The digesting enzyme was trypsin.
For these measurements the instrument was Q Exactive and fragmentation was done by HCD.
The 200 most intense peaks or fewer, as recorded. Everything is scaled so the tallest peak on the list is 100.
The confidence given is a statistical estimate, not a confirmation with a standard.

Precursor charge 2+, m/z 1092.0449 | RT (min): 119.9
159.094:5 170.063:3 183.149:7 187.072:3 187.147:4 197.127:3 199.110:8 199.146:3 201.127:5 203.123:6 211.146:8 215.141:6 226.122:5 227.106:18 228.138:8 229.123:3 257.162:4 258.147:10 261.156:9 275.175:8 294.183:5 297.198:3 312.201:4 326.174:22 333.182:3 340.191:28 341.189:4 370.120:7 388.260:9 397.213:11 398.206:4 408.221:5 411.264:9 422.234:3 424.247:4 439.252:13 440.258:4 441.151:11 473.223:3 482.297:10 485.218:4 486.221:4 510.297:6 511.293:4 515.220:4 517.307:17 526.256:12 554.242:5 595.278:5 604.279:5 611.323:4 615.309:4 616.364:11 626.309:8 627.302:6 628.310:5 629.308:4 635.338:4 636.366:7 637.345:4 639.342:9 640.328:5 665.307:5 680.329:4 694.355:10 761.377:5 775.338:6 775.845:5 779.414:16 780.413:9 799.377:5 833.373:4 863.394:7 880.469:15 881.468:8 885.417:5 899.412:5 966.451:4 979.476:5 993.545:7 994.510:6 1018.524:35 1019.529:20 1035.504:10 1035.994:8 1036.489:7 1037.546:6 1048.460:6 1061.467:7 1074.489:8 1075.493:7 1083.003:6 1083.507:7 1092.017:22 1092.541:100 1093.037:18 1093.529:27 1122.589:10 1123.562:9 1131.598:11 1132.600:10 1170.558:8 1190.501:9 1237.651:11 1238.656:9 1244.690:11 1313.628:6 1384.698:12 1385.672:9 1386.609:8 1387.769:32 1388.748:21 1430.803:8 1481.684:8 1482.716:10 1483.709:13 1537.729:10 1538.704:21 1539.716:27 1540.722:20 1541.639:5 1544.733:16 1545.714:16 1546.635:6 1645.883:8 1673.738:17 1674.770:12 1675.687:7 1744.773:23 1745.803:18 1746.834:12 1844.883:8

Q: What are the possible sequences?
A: LPEVAEC[+57.0215]FDEITYVELQK
Certainty: almost certain
Also possible: -

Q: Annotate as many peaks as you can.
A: 275.18 y2, 388.26 y3, 517.31 y4, 616.36 y5, 880.47 y7, 993.55 y8, 1122.59 y9, 1237.65 y10, 1384.70 y11, 1544.73 y12, 1035.50 y17(2+), 211.15 b2, 340.19 b3, 439.25 b4, 510.30 b5, 639.34 b6, 799.38 b7, 1061.47 b9, 1190.50 b10, 257.16 y2-18, 258.15 y2-17, 1386.61 b12-18, 183.15 a2, 411.26 a4, 326.17 internal-PEV, 397.21 internal-PEVA, 526.26 internal-PEVAE, 440.26 b4 M+1, 881.47 y7 M+1, 1238.66 y10 M+1

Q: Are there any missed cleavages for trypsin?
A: Missed cleavages: none.

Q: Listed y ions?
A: y2, y3, y4, y5, y7, y8, y9, y10, y11, y12 and y17.